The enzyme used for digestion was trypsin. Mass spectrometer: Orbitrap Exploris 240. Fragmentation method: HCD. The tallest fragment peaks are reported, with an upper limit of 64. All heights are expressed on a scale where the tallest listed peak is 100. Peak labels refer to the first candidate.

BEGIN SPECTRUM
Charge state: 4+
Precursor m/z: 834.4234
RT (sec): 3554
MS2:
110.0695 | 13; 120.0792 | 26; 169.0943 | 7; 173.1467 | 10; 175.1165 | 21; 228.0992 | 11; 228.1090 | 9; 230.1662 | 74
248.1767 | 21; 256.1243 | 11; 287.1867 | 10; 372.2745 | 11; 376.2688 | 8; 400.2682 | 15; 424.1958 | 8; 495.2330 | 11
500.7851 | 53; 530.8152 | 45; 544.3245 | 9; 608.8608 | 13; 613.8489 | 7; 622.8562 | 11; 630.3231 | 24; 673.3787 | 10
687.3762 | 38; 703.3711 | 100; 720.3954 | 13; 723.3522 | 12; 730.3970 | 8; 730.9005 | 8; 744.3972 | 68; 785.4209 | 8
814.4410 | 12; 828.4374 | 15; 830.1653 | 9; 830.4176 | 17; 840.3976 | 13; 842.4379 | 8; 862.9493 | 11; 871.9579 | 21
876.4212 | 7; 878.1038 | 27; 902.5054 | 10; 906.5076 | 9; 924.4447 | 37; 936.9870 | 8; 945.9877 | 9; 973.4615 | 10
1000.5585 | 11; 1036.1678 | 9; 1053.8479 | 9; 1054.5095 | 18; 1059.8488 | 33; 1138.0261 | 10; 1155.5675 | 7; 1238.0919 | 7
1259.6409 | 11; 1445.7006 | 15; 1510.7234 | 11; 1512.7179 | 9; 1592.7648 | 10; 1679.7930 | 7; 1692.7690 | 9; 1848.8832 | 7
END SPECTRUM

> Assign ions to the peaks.
120.0792 (F immonium) | 169.0943 (int(PA)) | 175.1165 (y1+) | 230.1662 (cleaved tag) | 256.1243 (int(PAS)) | 287.1867 (b1+) | 372.2745 (a2+) | 400.2682 (b2+) | 500.7851 (y6++) | 530.8152 (b6++) | 613.8489 (b8-H2O++) | 622.8562 (b8++) | 630.3231 (y9++) | 687.3762 (b9++) | 703.3711 (b5+) | 723.3522 (y11++) | 744.3972 (b10++) | 828.4374 (b12++) | 830.1653 (p-NH3++++) | 830.4176 (p-NH3++++ 13C) | 840.3976 (y13++) | 862.9493 (b13-H2O++) | 871.9579 (b13++) | 878.1038 (y20+++) | 924.4447 (y15++) | 1000.5585 (y6+) | 1138.0261 (y19++) | 1259.6409 (y9+) | 1445.7006 (y11+) | 1592.7648 (y12+) | 1679.7930 (y13+)

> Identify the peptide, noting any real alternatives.
1. [TMT6plex]-GISTDK[TMT6plex]PSENPASFGESGDK[TMT6plex]YSAFR	99%